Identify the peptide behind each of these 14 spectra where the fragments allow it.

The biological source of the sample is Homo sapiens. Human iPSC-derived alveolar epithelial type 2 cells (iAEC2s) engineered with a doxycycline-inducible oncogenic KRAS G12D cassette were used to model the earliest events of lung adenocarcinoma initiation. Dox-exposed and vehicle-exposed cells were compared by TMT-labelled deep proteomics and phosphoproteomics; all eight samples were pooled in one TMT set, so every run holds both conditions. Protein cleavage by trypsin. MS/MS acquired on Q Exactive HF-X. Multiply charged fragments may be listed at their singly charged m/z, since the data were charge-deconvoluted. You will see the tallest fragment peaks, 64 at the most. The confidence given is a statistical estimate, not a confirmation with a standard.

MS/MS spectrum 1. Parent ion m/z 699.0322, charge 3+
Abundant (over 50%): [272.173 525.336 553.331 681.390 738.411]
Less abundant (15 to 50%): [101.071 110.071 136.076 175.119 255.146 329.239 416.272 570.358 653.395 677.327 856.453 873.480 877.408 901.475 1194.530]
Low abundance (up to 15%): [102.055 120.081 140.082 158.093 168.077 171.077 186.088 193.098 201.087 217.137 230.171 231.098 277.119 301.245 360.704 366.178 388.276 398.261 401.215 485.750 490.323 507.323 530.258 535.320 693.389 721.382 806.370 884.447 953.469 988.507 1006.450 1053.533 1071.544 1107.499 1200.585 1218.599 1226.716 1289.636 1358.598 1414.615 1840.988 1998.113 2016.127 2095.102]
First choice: unknown

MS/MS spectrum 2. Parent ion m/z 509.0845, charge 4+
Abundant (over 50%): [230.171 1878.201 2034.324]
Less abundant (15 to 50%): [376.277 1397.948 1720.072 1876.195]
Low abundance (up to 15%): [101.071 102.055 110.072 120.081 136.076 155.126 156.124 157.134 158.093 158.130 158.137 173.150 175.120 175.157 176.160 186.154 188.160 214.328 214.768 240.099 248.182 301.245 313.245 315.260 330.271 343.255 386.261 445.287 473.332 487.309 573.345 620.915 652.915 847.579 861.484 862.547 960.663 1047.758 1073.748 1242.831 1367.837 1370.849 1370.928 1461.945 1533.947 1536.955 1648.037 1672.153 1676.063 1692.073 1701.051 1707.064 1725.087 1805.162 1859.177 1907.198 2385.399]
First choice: (+229.16)-ITEQEK(+229.16)LK(+229.16)K(+229.16) - outside chance
Annotated peaks: {"376.277": "y1", "343.255": "b1", "573.345": "b3", "315.260": "a1", "101.071": "Q immonium", "102.055": "E immonium", "230.171": "whole tag"}

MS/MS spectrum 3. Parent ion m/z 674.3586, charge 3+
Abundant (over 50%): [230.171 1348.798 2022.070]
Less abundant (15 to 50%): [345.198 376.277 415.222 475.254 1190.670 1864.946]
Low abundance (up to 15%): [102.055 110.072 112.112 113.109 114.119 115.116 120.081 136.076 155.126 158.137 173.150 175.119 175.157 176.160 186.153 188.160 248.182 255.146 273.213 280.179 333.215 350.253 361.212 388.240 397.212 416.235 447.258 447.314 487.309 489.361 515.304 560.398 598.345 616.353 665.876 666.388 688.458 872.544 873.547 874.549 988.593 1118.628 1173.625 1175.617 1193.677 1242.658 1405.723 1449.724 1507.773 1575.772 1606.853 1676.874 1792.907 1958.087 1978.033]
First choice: no reliable match

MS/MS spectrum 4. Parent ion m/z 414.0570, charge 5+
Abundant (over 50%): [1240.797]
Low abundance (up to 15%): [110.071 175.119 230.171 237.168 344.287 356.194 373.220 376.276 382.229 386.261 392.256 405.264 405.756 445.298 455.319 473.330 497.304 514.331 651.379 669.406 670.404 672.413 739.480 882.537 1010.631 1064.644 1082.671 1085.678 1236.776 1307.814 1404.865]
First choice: not identified

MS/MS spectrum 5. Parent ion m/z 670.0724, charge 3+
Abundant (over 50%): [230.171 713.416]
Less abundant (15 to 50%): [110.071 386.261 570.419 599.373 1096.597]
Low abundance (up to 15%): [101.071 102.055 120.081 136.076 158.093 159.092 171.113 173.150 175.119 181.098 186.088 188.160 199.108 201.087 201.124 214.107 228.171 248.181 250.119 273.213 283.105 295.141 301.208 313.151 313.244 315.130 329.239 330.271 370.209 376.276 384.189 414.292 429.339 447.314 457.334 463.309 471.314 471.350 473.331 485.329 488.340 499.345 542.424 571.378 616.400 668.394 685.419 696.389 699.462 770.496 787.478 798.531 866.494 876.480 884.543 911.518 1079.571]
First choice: unassigned

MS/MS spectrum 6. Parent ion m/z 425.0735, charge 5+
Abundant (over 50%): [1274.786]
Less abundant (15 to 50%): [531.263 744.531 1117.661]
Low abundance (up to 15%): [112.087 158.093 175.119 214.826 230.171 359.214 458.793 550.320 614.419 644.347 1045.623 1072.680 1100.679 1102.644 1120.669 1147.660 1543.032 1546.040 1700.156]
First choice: none found

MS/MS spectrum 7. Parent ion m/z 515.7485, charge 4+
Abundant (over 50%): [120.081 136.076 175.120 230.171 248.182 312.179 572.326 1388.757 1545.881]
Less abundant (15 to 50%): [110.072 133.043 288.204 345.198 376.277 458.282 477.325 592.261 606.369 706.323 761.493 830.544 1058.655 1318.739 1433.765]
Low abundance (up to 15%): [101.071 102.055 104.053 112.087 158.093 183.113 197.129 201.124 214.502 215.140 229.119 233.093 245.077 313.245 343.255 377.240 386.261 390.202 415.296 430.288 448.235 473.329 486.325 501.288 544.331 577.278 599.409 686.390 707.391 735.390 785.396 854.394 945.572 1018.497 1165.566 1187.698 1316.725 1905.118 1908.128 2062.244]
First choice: no reliable match

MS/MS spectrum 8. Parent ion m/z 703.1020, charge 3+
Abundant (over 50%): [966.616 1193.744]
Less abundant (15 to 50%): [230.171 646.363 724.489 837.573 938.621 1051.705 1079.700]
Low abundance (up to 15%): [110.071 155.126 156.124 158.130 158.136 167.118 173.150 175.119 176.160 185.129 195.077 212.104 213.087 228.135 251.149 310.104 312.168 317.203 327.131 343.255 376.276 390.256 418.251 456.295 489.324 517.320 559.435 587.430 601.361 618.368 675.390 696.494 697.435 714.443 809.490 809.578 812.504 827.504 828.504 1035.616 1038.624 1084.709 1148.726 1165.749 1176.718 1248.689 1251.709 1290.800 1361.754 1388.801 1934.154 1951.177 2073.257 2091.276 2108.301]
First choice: no reliable match

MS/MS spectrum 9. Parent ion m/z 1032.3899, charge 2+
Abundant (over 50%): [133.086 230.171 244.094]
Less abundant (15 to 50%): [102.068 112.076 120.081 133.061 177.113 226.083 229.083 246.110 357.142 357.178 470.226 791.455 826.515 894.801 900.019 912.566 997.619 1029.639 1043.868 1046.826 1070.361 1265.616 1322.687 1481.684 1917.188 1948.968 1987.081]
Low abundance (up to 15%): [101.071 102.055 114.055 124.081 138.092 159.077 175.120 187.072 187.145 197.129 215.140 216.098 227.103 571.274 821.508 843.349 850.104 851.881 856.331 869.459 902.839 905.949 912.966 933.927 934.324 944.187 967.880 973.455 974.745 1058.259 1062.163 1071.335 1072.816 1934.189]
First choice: not identified

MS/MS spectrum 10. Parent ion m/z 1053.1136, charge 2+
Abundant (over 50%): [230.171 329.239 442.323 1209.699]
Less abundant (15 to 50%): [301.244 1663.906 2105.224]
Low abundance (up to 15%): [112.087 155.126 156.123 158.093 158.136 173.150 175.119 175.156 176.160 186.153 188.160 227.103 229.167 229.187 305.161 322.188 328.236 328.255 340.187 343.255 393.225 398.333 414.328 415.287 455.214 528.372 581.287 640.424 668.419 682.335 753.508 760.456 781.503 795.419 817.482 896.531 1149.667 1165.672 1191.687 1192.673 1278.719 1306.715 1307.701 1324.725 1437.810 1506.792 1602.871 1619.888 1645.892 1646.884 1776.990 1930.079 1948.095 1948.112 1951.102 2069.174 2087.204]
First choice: (+229.16)-VIPELNGK(+229.16)LTGMAFR via the M+1 peak - probable
Annotated peaks: {"175.119": "y1", "322.188": "y2", "393.225": "y3", "581.287": "y5", "682.335": "y6", "795.419": "y7", "1209.699": "y9", "329.239": "b1", "442.323": "b2", "668.419": "b4", "781.503": "b5", "158.093": "y1-17", "305.161": "y2-17", "1191.687": "y9-18", "1192.673": "y9-17", "1306.715": "y10-17", "1645.892": "y13-17", "301.244": "a1", "414.328": "a2", "640.424": "a4", "753.508": "a5", "227.103": "int. PE", "340.187": "int. IPE", "415.287": "int. GK(+229.16)", "528.372": "int. GK(+229.16)L", "112.087": "R-17 immonium", "230.171": "whole tag", "1646.884": "y13-17 iso1"}

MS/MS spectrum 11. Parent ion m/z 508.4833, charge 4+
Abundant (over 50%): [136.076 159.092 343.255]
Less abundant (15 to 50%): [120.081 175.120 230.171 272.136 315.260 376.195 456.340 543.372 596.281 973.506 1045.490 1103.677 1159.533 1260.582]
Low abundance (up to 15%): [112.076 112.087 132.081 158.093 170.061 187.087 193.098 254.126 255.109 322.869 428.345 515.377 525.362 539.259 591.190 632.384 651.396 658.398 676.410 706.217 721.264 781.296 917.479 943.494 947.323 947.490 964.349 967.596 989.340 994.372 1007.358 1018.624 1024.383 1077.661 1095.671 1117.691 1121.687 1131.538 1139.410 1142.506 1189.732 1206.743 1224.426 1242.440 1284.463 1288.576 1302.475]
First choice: unassigned

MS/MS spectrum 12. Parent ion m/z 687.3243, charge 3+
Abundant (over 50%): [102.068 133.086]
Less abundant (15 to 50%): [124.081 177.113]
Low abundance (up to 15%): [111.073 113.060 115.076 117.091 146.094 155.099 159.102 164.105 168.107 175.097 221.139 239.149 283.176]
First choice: no confident match

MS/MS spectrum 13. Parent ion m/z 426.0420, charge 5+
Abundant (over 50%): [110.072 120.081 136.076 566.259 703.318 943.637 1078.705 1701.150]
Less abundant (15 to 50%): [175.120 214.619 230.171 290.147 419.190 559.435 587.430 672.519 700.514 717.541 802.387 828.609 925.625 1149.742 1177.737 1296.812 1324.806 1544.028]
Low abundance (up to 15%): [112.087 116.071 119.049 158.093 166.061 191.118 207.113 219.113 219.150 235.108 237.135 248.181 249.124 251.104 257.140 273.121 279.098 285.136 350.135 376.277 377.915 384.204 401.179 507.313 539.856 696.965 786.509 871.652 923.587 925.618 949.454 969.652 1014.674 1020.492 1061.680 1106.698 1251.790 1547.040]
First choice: no peptide assigned

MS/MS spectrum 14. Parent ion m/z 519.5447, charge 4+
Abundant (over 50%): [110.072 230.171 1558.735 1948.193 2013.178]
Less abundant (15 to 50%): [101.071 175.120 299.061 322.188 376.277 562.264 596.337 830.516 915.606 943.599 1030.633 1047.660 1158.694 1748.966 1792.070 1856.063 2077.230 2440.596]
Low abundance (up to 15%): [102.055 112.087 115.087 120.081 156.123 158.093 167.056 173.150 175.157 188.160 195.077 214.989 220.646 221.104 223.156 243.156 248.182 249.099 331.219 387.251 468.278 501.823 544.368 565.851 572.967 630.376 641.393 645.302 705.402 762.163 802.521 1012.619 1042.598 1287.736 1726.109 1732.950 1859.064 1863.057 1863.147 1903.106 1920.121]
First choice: no confident match